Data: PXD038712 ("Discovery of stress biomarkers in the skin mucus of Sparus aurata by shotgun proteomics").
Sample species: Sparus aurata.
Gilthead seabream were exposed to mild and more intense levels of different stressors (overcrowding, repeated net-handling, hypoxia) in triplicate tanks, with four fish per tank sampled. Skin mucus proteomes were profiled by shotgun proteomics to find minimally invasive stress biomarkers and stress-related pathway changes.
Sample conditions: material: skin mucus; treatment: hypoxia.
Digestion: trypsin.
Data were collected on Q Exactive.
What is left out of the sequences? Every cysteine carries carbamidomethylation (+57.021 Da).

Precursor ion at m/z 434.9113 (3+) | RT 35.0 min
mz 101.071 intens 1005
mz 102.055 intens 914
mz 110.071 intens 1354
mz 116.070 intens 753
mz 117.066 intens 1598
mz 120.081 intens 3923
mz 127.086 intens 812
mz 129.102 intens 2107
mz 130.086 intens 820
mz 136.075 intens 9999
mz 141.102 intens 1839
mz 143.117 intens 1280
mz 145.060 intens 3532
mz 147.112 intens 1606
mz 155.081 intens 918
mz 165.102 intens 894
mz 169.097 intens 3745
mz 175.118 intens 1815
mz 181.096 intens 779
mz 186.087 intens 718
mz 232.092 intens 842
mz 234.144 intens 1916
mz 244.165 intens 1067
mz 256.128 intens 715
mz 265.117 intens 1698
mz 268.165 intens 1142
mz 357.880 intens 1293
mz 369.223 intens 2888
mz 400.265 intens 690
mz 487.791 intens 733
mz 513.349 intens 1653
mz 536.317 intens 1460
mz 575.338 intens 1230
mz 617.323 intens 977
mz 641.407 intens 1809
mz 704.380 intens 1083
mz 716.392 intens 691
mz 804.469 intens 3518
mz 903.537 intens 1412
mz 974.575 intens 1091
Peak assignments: y1 +K = 147.112, y2 +P = 244.165, y3 +R = 400.265, y4 +L = 513.349, y5 +Q = 641.407, y6 +Y = 804.469, y7 +V = 903.537, y8 +A = 974.575, y8²⁺ = 487.791, y9²⁺ +P = 536.317, y9³⁺ = 357.880, b2 +SG = 145.060, b3 +S = 232.092, y1-H2O = 129.102, y1-NH3 = 130.086, a2 = 117.066, int. PA-CO = 141.102, int. PA = 169.097, int. SPA = 256.128, int. PAV = 268.165, immonium Q = 101.071, immonium Y = 136.075
Sequences that fit:
* SGSPAVYQLRPK (prob. 99%)
Formula: C58H95N17O17
Mass error: +2.2 ppm
Backbone bonds with an ion: 10 of 11